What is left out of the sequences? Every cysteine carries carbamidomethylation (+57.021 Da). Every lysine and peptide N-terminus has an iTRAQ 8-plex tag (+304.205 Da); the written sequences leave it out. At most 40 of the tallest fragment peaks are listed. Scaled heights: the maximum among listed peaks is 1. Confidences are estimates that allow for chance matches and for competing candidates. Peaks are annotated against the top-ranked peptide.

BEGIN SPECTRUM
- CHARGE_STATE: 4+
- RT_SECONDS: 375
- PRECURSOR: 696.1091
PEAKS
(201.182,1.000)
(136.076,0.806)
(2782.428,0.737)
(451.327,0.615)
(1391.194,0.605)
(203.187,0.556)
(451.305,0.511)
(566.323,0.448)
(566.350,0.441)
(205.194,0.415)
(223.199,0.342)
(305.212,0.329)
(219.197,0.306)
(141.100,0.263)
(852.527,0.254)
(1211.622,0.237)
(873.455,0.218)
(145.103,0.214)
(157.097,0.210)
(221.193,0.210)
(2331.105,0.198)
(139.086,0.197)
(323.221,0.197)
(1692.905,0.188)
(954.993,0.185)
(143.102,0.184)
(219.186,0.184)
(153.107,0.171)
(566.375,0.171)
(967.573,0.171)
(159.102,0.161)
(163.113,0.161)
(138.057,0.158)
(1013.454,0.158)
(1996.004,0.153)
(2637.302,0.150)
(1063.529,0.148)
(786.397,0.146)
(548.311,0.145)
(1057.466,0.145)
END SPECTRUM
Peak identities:
136.076 immonium Y
305.212 whole tag
451.327 y1
566.350 y2
852.527 b2
873.455 y5
954.993 b11++
967.573 b3
1211.622 b5
1692.905 b9
1996.004 b12
2331.105 b15
Best hit: KDDEDRPIDTDSGYN[Deamidated]K 65% / KDDEDRPLDTDSGYN[Deamidated]K 35%
The sequence fits with Ile and with Leu.

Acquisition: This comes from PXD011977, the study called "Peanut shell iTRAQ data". Material from Arachis hypogaea was analysed. The sample: run type: fraction series; material: shell; extract: high-pH reversed-phase peptide fraction; itraq channels: mixed treatment conditions. Peptides were generated by digestion with trypsin. What were the spectra measured on? TripleTOF 5600.